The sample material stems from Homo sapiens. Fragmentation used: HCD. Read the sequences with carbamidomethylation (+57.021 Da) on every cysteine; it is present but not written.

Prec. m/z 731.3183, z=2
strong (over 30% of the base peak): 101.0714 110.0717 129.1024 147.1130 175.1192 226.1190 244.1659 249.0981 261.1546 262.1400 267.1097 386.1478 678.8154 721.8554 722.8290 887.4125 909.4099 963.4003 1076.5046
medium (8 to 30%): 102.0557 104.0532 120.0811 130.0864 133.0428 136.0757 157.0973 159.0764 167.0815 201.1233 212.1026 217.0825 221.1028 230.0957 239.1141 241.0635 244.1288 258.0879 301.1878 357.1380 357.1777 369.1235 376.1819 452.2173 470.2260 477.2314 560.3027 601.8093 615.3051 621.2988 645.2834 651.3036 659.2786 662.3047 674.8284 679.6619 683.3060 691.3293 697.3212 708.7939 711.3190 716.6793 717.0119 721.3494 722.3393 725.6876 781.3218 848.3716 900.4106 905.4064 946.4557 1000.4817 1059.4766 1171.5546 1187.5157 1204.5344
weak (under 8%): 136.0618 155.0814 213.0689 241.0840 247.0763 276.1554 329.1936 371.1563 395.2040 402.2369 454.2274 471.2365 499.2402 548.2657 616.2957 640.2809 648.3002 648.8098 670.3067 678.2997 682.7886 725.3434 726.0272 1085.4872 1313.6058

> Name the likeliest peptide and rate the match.
CPQIDADNATDNK
Est. probability: 0.99

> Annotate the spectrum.
101.0714 imm. Q, 129.1024 y1-H2O, 130.0864 y1-NH3, 133.0428 a1, 147.1130 y1, 230.0957 a2, 244.1288 y2-NH3, 258.0879 b2, 261.1546 y2, 357.1777 internal-QID, 369.1235 b3-NH3, 376.1819 y3, 386.1478 b3, 454.2274 internal-PQID, 471.2365 a4, 477.2314 y4, 499.2402 b4, 548.2657 y5, 645.2834 y6-NH3, 651.3036 y12++, 662.3047 y6, 848.3716 y8, 963.4003 y9, 1059.4766 y10-NH3, 1076.5046 y10, 1187.5157 y11-NH3, 1204.5344 y11

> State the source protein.
Kinesin-like protein KIF21A (KIF21A, Q7Z4S6), residues 240 to 252.

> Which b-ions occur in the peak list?
b2, b3 and b4.